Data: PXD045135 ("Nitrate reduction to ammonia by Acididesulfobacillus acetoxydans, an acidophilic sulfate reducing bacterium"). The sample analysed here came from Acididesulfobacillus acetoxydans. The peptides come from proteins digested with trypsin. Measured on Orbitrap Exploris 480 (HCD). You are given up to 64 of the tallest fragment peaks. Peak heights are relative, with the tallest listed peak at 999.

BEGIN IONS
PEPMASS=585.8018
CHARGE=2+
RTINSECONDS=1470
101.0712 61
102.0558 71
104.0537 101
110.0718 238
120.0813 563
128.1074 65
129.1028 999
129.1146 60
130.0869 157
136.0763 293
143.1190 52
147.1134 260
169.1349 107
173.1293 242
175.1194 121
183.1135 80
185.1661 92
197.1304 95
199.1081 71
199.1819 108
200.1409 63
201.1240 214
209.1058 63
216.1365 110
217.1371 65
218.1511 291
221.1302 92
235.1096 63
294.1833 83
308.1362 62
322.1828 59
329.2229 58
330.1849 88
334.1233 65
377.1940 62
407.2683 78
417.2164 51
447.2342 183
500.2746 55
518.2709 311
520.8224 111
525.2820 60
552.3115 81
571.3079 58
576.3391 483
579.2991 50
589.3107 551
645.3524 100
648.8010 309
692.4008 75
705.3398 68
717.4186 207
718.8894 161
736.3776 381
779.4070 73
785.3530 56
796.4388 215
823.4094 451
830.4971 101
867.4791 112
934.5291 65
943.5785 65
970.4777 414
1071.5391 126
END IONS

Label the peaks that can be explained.
- y1, 175.1194
- y4, 447.2342
- y5, 518.2709
- y6, 589.3107
- y7, 736.3776
- y8, 823.4094
- y9, 970.4777
- y10, 1071.5391
- b2, 201.1240
- b2-H2O, 183.1135
- b3-H2O, 330.1849
- b4-H2O, 417.2164
- a2, 173.1293
- imm. Q, 101.0712
- imm. F, 120.0813
- imm. R, 129.1146

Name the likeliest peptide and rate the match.
VTFSFAAGSQR
Confidence: high, 99%

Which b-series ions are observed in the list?
b2.

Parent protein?
Probable butyrate:acetyl-CoA coenzyme A-transferase (DEACI_2849, A0A8S0WH28), residues 269 to 279.

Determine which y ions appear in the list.
y1, y4, y5, y6, y7, y8, y9 and y10.

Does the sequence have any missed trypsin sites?
There are none.